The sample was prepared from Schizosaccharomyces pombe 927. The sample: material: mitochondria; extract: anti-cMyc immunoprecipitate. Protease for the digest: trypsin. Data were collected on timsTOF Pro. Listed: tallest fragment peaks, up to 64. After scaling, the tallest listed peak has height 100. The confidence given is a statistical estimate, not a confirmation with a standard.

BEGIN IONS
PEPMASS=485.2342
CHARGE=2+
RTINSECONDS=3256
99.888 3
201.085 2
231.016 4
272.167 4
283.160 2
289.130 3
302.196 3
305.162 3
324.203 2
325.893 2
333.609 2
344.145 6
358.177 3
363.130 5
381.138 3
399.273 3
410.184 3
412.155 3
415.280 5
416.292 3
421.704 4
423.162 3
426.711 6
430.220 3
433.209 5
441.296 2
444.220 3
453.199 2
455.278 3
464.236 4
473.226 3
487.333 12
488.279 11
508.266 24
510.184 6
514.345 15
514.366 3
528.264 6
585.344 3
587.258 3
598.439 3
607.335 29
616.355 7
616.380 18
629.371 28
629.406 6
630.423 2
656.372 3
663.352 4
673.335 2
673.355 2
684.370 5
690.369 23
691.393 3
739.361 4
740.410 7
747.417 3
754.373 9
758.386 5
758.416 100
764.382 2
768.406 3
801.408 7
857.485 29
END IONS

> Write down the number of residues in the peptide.
7 amino acid residues.

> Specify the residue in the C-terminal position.
Arginine (R).

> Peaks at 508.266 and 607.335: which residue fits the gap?
The gap amounts to 99.069; the matching residue is valine (V) at residue mass 99.068.

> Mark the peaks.
m/z 508.266: y3
m/z 607.335: y4
m/z 754.373: y5
m/z 363.130: b3
m/z 305.162: y2-NH3
m/z 690.369: y5-CH4SO
m/z 433.209: y6-NH3(2+)

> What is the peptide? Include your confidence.
SQM(ox)VWFR (98%)

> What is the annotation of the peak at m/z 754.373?
m/z 754.373 is y5: the last 5 residues (MVWFR), charge 1+.

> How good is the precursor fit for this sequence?
The calculated m/z equals 485.2342; accordingly, the error equals 0.0 ppm.